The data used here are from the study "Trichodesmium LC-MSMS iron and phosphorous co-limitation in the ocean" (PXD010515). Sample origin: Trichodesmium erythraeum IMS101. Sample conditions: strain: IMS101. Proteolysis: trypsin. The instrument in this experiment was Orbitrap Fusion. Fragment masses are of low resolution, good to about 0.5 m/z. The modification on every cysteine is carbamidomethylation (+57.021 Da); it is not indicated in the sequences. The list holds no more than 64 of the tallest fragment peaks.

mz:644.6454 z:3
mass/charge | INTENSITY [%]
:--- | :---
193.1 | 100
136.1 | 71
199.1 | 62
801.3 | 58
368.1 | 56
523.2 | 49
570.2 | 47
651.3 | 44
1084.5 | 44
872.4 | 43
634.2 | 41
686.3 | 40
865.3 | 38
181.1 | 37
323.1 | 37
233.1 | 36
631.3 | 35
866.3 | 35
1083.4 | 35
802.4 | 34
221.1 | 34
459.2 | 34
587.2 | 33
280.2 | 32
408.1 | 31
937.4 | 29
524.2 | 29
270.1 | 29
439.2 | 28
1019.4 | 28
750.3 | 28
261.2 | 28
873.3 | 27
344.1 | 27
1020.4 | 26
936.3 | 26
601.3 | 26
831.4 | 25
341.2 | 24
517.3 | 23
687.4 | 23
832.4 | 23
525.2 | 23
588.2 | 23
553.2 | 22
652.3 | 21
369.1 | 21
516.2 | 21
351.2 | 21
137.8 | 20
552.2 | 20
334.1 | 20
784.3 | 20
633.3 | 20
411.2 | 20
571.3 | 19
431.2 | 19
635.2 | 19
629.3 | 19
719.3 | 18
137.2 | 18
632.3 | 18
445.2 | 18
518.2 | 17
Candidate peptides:
#1 GYFIAPTVFADVQDNM[+15.9949]K (99%)
PTMs: oxidation on M16 | Molecular formula: C88H130N20O27S | Monoisotopic mass: 1930.9135 Da | Share of listed intensity explained: 33% | Species: Trichodesmium erythraeum | Precursor neutral mass: 1930.914 Da | Order taken from the database: G1-Y2, I4-A5, P6-V8, D11-V12, N15-K17
Labelled peaks: {"immonium Y": 136.1, "a2": 193.1, "b2": 221.1, "b3": 368.1, "y3": 408.1, "y4": 523.2, "b5": 552.2, "b6-H2O": 631.3, "b6-H2O isotope": 632.3, "y5-H2O or y11-H2O++": 633.3, "y5": 651.3, "y5 isotope": 652.3, "y6 or b7": 750.3, "b8-H2O": 831.4, "y7": 865.3, "y8": 936.3, "y9": 1083.4}